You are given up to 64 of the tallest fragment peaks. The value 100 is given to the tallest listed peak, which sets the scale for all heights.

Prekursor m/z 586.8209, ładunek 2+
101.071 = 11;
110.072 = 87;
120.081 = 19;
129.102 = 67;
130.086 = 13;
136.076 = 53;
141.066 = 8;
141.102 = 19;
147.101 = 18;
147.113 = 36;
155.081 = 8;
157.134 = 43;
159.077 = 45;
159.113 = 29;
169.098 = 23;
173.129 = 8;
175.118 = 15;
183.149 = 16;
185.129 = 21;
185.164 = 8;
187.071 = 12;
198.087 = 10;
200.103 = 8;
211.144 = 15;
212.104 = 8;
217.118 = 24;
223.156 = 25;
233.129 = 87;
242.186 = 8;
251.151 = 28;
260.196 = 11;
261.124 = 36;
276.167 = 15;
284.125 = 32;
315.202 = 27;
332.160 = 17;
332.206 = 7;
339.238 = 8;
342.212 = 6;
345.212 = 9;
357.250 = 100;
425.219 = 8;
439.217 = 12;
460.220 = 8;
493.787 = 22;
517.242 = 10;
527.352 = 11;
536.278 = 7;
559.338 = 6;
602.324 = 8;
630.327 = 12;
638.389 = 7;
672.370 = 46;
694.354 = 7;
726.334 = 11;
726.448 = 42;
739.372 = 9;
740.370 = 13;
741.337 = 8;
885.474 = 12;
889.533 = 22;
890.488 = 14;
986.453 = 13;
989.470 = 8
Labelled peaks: 101.071 immonium Q; 129.102 y1-H2O; 130.086 y1-NH3; 136.076 immonium Y; 147.113 y1; 159.077 a2; 187.071 b2; 242.186 y2-H2O; 260.196 y2; 284.125 b3; 332.160 int. APY; 339.238 y3-H2O; 357.250 y3; 460.220 int. PYAQ; 493.787 y9(2+); 517.242 int. PYAQG; 527.352 y5; 630.327 int. PYAQGI; 638.389 y6-NH3; 726.448 y7
Matches: {"DAPYAQGIPLK": 0.99}
Precursor error: +3.0 ppm; Backbone bonds with an ion: 7 of 10; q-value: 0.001; Protein match: Uncharacterized protein (CHLRE_01g025400v5, A0A2K3E6E5); Position in protein: 1831-1841; Species: Chlamydomonas reinhardtii; Precursor neutral mass: 1171.627 Da; Residues whose order the peaks leave open: D1-A2, A5-Q6, G7-I8

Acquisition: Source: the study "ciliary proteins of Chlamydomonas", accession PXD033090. This sample is of Chlamydomonas reinhardtii origin. Conditions of this sample: strain: 21gr (CC-1690, mt+); genotype: wild type; material: cilia. Proteins were subjected to digestion with trypsin. MS/MS on Q Exactive HF, fragmentation by HCD.